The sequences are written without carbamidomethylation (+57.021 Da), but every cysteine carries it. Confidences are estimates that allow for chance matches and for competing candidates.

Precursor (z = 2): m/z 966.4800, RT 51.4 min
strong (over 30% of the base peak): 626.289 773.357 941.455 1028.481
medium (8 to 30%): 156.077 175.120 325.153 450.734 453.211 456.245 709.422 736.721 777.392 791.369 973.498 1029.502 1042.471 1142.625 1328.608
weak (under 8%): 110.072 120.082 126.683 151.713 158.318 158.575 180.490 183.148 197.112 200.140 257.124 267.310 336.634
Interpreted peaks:
- y1 +H, 156.077
- y2 +T, 257.124
- y6, 626.289
- y7 +F, 773.357
- y9 +PA, 941.455
- y10 +S, 1028.481
- b5, 456.245
- b10-H2O, 973.498
- a2, 183.148
- imm H, 110.072
- imm F, 120.082
Peptide call: LPSSASTFLSPAFPGSQTH (90%)
Modified residues: none
Molecular formula: C87H130N22O28
Share of listed intensity explained: 60%
Bonds covered: 7 of 18
Taxon: Homo sapiens
Precursor neutral mass: 1930.945 Da
Residues whose order the peaks leave open: L1-A5, S6-L9, P11-A12, P14-Q17

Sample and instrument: The sample was sourced from Homo sapiens. The peptide ions were fragmented by HCD.